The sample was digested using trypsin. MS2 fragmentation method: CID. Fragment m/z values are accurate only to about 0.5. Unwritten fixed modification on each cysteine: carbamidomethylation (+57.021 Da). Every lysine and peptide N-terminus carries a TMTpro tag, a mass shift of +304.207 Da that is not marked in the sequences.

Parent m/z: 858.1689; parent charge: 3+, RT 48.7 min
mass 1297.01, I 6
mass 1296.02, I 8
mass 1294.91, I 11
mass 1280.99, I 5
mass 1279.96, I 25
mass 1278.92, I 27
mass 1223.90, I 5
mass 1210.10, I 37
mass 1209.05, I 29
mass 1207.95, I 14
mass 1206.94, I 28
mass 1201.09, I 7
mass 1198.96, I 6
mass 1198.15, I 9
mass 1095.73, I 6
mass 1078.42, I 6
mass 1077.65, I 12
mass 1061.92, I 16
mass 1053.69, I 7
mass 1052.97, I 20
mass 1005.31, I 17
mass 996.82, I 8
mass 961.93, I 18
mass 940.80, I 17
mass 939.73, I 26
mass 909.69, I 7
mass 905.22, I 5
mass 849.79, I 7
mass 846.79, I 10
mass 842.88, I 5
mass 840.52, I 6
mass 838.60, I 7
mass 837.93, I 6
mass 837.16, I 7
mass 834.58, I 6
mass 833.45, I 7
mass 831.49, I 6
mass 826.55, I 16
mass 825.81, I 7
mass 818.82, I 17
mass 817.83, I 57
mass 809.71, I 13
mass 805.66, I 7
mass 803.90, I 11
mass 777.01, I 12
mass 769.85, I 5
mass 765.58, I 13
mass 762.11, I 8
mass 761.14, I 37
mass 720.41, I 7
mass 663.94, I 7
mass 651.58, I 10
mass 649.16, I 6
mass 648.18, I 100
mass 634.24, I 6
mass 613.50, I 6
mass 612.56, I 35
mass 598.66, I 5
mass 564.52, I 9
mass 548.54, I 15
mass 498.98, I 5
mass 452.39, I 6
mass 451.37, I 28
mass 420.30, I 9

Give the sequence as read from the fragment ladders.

Precursor m/z 858.1689, charge 3+, neutral mass 2571.485 Da.

y ladder from the C-terminus, baseline water + proton = 19.018:
y1 451.37: +432.35 = K(+304.21)
y2 564.52: +113.15 = L/I
y3 651.58: +87.06 = S
y4 765.58: +114.00 = N
y6 939.73: +174.15 = a mass that would fit S + S
y? 1278.92: +339.19 = a gap, not read here
Last y ion to MH+: 1293.57 = a gap, not read here

b series read N-terminus first; origin at a proton (1.007):
b1 420.30: +419.29 = D with the terminal +304.21
b3 909.69: +489.39 = perhaps G + K(+304.21) (order unknown)
b4 996.82: +87.13 = S
b5 1095.73: +98.91 = V
b6 1223.90: +128.17 = Q
b7 1294.91: +71.01 = A

That gives D<489.39>SVQA<339.19><174.15>NSLK; these steps do not settle the rest. Read L as L or I.

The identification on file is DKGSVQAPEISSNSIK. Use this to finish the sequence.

489.39: K[+304.2071]G, 489.324 by calculation
339.19: PEI, 339.179 by calculation
174.15: SS, 174.064 by calculation
Its calculated mass is 2571.469 Da, and the precursor gives 2571.485.

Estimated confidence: high, 99%
Peak labels: 420.30 -> b1+ | 451.37 -> y1+ | 452.39 -> y1+ iso1 | 498.98 -> b4++ | 548.54 -> b5++ | 564.52 -> y2+ | 612.56 -> b6++ | 648.18 -> b7++ | 651.58 -> y3+ | 761.14 -> b9++ | 765.58 -> y4+ | 817.83 -> b10++ | 909.69 -> b3+ | 939.73 -> y6+ | 940.80 -> y6+ iso1 | 961.93 -> b13++ | 996.82 -> b4+ | 1005.31 -> b14++ | 1052.97 -> y7+ or b15-H2O++ | 1061.92 -> b15++ | 1095.73 -> b5+ | 1206.94 -> b6-NH3+ | 1207.95 -> b6-NH3+ iso1 | 1223.90 -> b6+ | 1278.92 -> y9+ | 1279.96 -> y9+ iso1 | 1294.91 -> b7+ | 1296.02 -> b7+ iso1